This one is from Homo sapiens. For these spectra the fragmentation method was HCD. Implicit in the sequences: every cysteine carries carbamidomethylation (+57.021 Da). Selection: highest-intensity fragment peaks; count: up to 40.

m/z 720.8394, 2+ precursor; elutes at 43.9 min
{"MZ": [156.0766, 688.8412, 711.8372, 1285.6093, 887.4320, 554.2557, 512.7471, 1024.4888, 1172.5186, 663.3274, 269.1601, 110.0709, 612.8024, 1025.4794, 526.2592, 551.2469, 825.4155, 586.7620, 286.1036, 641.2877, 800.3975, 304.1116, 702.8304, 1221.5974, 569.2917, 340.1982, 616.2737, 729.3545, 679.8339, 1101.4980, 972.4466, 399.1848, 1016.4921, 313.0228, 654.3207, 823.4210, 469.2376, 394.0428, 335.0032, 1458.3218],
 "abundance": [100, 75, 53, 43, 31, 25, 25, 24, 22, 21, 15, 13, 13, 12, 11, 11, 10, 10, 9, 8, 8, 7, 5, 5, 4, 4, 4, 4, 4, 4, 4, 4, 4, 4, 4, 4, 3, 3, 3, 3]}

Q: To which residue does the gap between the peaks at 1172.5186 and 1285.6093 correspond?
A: That is a gap of 113.0907, so it matches leucine or isoleucine (L/I) (residue mass 113.0841).

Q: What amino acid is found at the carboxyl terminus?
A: Histidine, symbol H.

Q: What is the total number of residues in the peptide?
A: Peptide length = 13 residues.

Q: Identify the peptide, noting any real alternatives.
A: DTSLHSALM[Oxidation]EAIH
Match probability: 99%
Other candidates: none

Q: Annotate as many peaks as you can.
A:
110.0709	imm(H)
156.0766	y1
269.1601	y2
286.1036	b3-H2O
304.1116	b3
340.1982	y3
399.1848	b4-H2O
469.2376	y4
512.7471	y9++
526.2592	a5
551.2469	b10++
554.2557	b5
569.2917	y10++
586.7620	b11++
612.8024	y11++
616.2737	y5
641.2877	b6
654.3207	y12-H2O++
663.3274	y12++
688.8412	precursor-CH4SO++
711.8372	precursor-H2O++
729.3545	y6
800.3975	y7
825.4155	b8
887.4320	y8
972.4466	b9
1024.4888	y9
1101.4980	b10
1172.5186	b11
1285.6093	b12

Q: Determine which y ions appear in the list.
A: y1, y2, y3, y4, y5, y6, y7, y8, y9, y10, y11 and y12.

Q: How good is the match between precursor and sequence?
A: Referenced to the computed m/z of 720.8430, the error is -5.0 ppm.

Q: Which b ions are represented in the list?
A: b3, b5, b6, b8, b9, b10, b11 and b12.